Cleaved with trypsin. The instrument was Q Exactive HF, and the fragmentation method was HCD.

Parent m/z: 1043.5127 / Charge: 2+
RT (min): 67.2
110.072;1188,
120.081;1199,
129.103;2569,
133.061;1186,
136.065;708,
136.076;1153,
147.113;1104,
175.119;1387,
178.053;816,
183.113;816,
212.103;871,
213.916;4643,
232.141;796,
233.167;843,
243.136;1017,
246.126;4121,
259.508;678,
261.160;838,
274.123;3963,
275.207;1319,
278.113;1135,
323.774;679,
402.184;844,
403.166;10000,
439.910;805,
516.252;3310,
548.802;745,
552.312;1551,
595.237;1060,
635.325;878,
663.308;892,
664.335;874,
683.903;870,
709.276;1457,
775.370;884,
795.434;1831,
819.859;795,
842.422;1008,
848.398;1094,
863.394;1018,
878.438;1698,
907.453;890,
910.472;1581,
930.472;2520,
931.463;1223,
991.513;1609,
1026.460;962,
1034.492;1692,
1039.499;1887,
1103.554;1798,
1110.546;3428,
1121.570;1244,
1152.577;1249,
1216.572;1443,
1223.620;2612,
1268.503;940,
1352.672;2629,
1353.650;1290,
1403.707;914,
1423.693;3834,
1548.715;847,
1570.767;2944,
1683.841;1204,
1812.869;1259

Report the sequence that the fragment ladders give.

In neutral form, the 2+ precursor at m/z 1043.5127 has a mass of 2085.011 Da.

With water plus a proton (19.018) as the starting point, the y ladder from the C-terminus reads:
y1 147.113: +128.095 = K
y2 275.207: +128.094 = K
y4 552.312: +277.105 = a gap (could be N + Y, in either order)
y6 795.434: +243.122 = a gap (could be D + K, or R + S, in either order)
y7 910.472: +115.038 = D
y8 1039.499: +129.027 = E
y9 1110.546: +71.047 = A
y10 1223.620: +113.074 = L/I
y11 1352.672: +129.052 = E
y12 1423.693: +71.021 = A
y13 1570.767: +147.074 = F
y14 1683.841: +113.074 = L/I
y15 1812.869: +129.028 = E
From the end of the y ladder to the whole peptide (MH+): 273.15 = an unassigned stretch

From the N-terminus, the b series, with one proton (1.007) as its origin:
b2 274.123: +273.116 = a gap (could be C(+57.02) + L/I, or S + W, in either order)
b3 403.166: +129.043 = E
b4 516.252: +113.086 = L/I
b5 663.308: +147.056 = F
b7 863.394: +200.086 = a gap (could be A + E, in either order)

From these steps alone: [273.116 Da]ELFAELAED[243.122 Da][277.105 Da]KK. Each L may be isoleucine.

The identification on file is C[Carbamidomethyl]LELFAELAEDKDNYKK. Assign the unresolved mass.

273.116 = C[Carbamidomethyl]L (calculated 273.115)
243.122 = KD (calculated 243.122)
277.105 = NY (calculated 277.106)
Peptide mass: 2085.009 Da (calculated).

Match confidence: 99%
Labelled peaks: y1 147.11, y2 275.21, y4 552.31, y6 795.43, y7 910.47, y8 1039.50, y9 1110.55, y10 1223.62, y11 1352.67, y12 1423.69, y13 1570.77, y14 1683.84, y14^2+ 842.42, y15 1812.87, b2 274.12, b3 403.17, b4 516.25, b5 663.31, b7 863.39, y1-H2O 129.10, a2 246.13, a5 635.33, parent-H2O^2+ 1034.49, internal LF 261.16, internal NY 278.11, F immonium 120.08, Y immonium 136.08